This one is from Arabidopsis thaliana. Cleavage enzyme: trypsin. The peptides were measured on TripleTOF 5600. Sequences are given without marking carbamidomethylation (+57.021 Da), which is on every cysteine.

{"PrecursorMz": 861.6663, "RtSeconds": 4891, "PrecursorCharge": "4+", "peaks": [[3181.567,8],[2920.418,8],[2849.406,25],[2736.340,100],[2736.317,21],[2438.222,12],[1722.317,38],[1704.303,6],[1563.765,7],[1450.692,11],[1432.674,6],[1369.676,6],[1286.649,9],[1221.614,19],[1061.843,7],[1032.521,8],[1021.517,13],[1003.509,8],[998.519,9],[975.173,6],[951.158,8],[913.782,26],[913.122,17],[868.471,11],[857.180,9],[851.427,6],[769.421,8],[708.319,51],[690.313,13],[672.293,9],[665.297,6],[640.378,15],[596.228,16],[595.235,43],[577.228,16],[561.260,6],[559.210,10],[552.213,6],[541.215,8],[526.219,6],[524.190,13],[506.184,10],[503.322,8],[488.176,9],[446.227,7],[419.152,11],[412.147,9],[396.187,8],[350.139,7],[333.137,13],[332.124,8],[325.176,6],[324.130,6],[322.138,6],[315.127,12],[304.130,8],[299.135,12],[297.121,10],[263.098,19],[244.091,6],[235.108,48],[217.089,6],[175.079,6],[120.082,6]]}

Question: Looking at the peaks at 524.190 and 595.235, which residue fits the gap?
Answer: Gap: 71.045 | Match: alanine (A) | Residue mass: 71.037

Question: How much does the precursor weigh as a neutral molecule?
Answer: Take the m/z, subtract 1.00728, multiply what remains by 4, and you get 3442.636 Da.

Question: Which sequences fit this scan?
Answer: DFSSSAIPSNPIADHNNLLGGDSHEVEHGLSVK
Est. probability: 0.99
Other contenders: none close

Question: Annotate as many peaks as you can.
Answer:
immonium F: 120.082
a2: 235.108
b2: 263.098
internal PSN: 299.135
a3: 322.138
internal ADH: 324.130
b3-18: 332.124
b3: 350.139
internal PSNP: 396.187
b4-18: 419.152
y12^3: 446.227
y5: 503.322
b5-18: 506.184
b5: 524.190
b6-18: 577.228
b6: 595.235
y6: 640.378
b7-18: 690.313
b7: 708.319
y7: 769.421
y24^3: 851.427
prec-18^4: 857.180
y8: 868.471
y19^2: 1021.517
y11: 1221.614
y14-18: 1432.674
y14: 1450.692
y15: 1563.765
prec^2: 1722.317
y23: 2438.222
y26: 2736.340
y27: 2849.406
y28: 2920.418
y31: 3181.567

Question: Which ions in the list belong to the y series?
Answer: y5, y6, y7, y8, y11, y12, y14, y15, y19, y23, y24, y26, y27, y28 and y31.

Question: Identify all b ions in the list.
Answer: b2, b3, b5, b6 and b7.